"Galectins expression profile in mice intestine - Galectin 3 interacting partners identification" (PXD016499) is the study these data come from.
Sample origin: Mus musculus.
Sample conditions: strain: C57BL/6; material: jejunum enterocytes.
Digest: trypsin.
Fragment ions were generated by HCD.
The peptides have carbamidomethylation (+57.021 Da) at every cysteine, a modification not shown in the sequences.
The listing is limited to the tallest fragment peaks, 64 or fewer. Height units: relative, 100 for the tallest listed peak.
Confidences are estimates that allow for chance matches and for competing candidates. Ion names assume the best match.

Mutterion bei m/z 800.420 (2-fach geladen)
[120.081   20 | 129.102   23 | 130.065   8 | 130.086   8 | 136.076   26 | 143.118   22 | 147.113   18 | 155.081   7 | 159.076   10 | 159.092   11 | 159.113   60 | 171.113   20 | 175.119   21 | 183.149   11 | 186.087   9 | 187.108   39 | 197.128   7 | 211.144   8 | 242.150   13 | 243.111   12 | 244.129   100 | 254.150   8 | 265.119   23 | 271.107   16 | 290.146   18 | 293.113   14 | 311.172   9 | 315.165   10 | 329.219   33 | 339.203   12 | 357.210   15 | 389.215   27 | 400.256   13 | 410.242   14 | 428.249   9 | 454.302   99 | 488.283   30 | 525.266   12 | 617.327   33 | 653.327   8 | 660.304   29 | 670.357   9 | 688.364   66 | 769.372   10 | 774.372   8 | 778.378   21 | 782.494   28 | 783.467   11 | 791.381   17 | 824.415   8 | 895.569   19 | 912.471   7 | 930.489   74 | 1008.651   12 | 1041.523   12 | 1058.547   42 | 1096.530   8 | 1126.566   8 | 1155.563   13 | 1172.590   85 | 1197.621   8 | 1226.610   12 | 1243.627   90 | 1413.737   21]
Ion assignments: 175.12 y1; 290.15 y2; 389.22 y3; 488.28 y4; 617.33 y5; 688.36 y6; 930.49 y8; 1058.55 y9; 1172.59 y10; 1243.63 y11; 1413.74 y13; 187.11 b2; 244.13 b3; 357.21 b4; 428.25 b5; 670.36 b7; 912.47 b9; 1041.52 y9-NH3; 1155.56 y10-NH3; 1226.61 y11-NH3; 339.20 b4-H2O; 410.24 b5-H2O; 525.27 b6-NH3; 653.33 b7-NH3; 159.11 a2; 329.22 a4; 400.26 a5; 143.12 internal GL-CO; 171.11 internal GL; 186.09 internal AN; 242.15 internal GLA; 243.11 internal NQ
First choice: SVGLANQELAEVVS[Formyl]R
Probability: 0.90
Alternative assignments: nothing close
Elemental formula: C67H114N20O25
Calculated mass: 1598.8264 Da
Explained intensity: 65%
Source protein: Arginase-2, mitochondrial (Arg2, O08691)
Position in protein: 91-105
Order not fixed by the main ion series: S1-V2, E8-L9